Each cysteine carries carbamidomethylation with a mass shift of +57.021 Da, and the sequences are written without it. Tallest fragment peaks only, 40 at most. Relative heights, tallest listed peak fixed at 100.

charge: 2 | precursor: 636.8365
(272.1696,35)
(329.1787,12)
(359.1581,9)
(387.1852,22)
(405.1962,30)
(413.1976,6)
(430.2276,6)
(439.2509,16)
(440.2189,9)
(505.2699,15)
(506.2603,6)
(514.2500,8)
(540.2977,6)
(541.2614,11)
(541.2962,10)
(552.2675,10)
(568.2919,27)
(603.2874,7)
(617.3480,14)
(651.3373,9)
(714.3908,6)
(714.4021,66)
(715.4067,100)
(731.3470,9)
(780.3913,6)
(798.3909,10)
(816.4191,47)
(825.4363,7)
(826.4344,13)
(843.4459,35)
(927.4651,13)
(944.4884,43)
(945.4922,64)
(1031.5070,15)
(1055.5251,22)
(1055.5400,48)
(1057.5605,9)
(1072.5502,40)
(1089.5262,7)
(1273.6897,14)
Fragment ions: 714.4021 = y6, 944.4884 = y8, 1072.5502 = y9, 843.4459 = y7, 405.1962 = y3, 568.2919 = internal PIVEE, 387.1852 = y3-H2O, 1055.5251 = y9-NH3, 439.2509 = internal EPIV, 617.3480 = y5, 927.4651 = y8-NH3, 329.1787 = b3, 541.2614 = b5-H2O, 825.4363 = y7-H2O, 430.2276 = b4, 413.1976 = b4-NH3
Peptide call: SLQTEPIVEEK, 99%
Chemical formula: C55H93N13O21
Error: -1.9 ppm
Share of listed intensity explained: 44%
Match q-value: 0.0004
From protein: Fibrous sheath CABYR-binding protein (Fscb, A1EGX6)
Order not fixed by the main ion series: S1-L2, I7-V8, E9-K11

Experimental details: The sample was obtained from Mus musculus. The sample: material: sperm from caudal epididymis; time: 8 weeks old; multiplexed genotypes: Tmem232 knockout and wild type. The digestion used trypsin. Instrument of acquisition: timsTOF Pro. Multiply charged fragments may be listed at their singly charged m/z, since the data were charge-deconvoluted.